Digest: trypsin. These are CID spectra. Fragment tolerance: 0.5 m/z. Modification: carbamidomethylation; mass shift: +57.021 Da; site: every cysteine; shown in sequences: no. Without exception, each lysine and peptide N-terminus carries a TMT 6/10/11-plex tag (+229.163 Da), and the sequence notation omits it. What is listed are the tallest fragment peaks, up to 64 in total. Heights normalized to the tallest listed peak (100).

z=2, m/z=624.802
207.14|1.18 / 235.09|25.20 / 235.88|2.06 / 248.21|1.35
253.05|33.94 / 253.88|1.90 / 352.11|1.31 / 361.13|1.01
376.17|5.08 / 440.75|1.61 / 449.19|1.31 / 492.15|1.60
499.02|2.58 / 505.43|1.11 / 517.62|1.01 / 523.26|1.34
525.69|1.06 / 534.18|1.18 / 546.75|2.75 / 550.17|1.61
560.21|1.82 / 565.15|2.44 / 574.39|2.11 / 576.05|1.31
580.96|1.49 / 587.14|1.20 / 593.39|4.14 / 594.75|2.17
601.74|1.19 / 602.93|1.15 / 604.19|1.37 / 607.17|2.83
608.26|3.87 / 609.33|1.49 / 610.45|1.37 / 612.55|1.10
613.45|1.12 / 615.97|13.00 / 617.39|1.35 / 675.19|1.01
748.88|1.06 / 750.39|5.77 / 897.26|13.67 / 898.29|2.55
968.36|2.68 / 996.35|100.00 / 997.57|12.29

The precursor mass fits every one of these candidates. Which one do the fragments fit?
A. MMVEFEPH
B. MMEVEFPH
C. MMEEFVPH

C.

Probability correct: 98%
Peak annotations:
* 235.09 = y2-H2O
* 253.05 = y2
* 499.02 = y4
* 593.39 = a3
* 615.97 = parent-H2O^2
* 750.39 = b4
* 897.26 = b5
* 898.29 = b5+i
* 968.36 = a6
* 996.35 = b6